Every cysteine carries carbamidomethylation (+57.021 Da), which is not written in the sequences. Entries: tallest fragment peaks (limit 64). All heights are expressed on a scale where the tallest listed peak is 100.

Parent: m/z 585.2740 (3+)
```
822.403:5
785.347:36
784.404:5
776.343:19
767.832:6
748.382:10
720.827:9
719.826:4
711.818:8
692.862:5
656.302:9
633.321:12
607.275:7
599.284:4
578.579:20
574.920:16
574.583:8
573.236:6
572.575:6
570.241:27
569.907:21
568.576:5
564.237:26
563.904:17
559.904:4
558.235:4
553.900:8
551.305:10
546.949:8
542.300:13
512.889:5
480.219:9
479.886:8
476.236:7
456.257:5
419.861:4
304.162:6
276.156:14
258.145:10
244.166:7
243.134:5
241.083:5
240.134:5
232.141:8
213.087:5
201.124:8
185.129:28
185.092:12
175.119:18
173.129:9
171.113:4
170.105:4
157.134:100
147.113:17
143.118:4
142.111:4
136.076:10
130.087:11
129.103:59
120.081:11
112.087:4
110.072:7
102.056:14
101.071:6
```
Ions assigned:
* 147.113 = y1
* 276.156 = y2
* 476.236 = y4
* 607.275 = y5
* 822.403 = y7
* 599.284 = y10^2
* 656.302 = y11^2
* 720.827 = y12^2
* 185.129 = b2
* 785.347 = b7
* 129.103 = y1-H2O
* 130.087 = y1-NH3
* 258.145 = y2-H2O
* 711.818 = y12-H2O^2
* 776.343 = y13-H2O^2
* 157.134 = a2
* 102.056 = E immonium
* 120.081 = F immonium
First choice: AIEENNNFSKMAEEK
ID confidence: 0.70
Lower-ranked matches: ALEENNNFSKMAEEK 0.25
Mass alone cannot separate the I and L versions.
Measured neutral mass: 1752.800 Da

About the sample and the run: In terms of species, the sample is from Homo sapiens. Sample details: strain: K562; material: cytoplasmic fraction; extract: total protein; method: nanoLC-MS/MS Q Exactive Plus, data-dependent. Protease: trypsin. Fragmentation = HCD.